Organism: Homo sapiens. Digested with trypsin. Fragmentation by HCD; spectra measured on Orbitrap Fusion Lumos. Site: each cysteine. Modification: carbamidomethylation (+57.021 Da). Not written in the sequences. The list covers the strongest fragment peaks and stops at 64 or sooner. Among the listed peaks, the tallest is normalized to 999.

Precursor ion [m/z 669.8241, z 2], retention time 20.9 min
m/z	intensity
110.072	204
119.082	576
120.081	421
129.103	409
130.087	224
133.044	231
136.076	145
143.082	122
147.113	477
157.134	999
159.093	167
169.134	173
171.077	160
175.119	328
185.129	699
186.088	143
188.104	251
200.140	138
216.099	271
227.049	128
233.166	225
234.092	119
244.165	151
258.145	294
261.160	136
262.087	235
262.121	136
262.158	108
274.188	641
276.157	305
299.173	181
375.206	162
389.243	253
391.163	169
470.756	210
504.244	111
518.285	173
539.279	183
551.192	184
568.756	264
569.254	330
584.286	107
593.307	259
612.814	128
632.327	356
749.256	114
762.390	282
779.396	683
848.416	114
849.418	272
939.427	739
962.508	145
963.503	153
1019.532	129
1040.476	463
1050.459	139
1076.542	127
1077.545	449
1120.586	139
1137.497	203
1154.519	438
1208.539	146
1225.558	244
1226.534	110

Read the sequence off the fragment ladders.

The precursor at m/z 669.8241 with charge 2+ has a neutral mass of 1337.634 Da.

y ions: C-terminus first, starting mass water plus a proton (19.018):
y1 147.113: +128.095 = K
y2 276.157: +129.044 = E
y3 389.243: +113.086 = L/I
y4 518.285: +129.042 = E
y5 632.327: +114.042 = N
y6 779.396: +147.069 = F
y7 939.427: +160.031 = C(+57.02)
y8 1040.476: +101.049 = T
y9 1154.519: +114.043 = N
y10 1225.558: +71.039 = A
Between the last y ion and the whole peptide (MH+): 113.08 = L/I

b series, read from the N-terminus, starting from a proton (1.007):
b2 185.129: +184.122 = a gap that could be A + L/I
b3 299.173: +114.044 = N

The spectrum matches LANTCFNEIEK, whose calculated mass is 1337.629 Da. These steps cannot tell L from I.

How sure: 0.99
Peaks accounted for: y1 +K at 147.11, y2 +E at 276.16, y3 +I at 389.24, y4 +E at 518.29, y5 +N at 632.33, y6 +F at 779.40, y7 +C at 939.43, y8 +T at 1040.48, y9 +N at 1154.52, y10 +A at 1225.56, b2 +LA at 185.13, b3 +N at 299.17, y1-H2O at 129.10, y1-NH3 at 130.09, y2-H2O at 258.15, y9-NH3 at 1137.50, y9-H2O(2+) at 568.76, y9-NH3(2+) at 569.25, y10-NH3 at 1208.54, a2 at 157.13, int AN at 186.09, int NT-CO at 188.10, int NT at 216.10, int TC-CO at 234.09, int TC at 262.09, int FN at 262.12, int FNE at 391.16, int FNEI at 504.24, int CFNE at 551.19, immonium F at 120.08, immonium C(cam) at 133.04